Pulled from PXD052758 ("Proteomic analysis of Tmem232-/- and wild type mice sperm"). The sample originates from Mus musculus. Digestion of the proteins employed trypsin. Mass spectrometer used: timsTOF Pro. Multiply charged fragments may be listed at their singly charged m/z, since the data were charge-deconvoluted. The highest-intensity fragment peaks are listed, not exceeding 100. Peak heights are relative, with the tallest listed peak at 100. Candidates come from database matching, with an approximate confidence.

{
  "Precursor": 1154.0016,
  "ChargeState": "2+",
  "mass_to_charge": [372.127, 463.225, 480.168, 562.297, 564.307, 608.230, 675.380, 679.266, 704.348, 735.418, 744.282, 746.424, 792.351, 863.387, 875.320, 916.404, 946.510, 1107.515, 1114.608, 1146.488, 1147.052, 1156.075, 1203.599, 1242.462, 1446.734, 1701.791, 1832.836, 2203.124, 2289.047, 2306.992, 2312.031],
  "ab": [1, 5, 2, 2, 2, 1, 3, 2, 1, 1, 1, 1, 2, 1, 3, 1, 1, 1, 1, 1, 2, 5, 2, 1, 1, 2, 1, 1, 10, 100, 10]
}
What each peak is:
mz,ion
735.418,y6
916.404,y14^2
744.282,b6
875.320,b7 +M
2306.992,p
Peptide: NMETMHMEYFEEAVNYLR, 60%